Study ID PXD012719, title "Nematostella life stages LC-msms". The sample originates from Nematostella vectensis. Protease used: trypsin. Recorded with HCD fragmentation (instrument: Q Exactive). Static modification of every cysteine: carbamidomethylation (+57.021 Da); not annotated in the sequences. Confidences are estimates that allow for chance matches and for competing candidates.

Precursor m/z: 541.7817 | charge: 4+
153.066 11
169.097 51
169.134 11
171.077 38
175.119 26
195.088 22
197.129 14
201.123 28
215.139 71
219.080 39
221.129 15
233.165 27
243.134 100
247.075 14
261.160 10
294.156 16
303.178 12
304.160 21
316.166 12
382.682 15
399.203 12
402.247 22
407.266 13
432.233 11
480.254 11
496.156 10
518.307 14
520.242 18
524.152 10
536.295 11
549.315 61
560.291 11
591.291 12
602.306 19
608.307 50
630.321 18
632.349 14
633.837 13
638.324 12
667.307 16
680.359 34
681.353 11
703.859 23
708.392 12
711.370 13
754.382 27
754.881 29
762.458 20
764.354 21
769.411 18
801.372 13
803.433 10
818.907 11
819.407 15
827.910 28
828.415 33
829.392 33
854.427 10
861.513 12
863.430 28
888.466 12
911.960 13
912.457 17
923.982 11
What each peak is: 407.266: y3, 708.392: y6, 480.254: y8^2+, 630.321: y11^2+, 703.859: y12^2+, 754.382: y13^2+, 827.910: y14^2+, 863.430: y15^2+, 911.960: y16^2+, 608.307: y16^3+, 243.134: b2, 518.307: y4-H2O, 828.415: y7-NH3, 818.907: y14-H2O^2+, 819.407: y14-NH3^2+, 854.427: y15-H2O^2+, 215.139: a2, 316.166: int(PAF), 754.881: y13^2+ isotope, 912.457: y16^2+ isotope
Top candidate: IEVPAFTFGKDNHTAEFLK (prob. 99%)
Elemental formula: C101H150N24O29
Monoisotopic mass: 2163.1001 Da
Bonds covered: 10 of 18
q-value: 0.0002
Measured neutral mass: 2163.098 Da
Order not fixed by the main ion series: I1-E2, G9-D11, N12-H13, T14-E16, F17-K19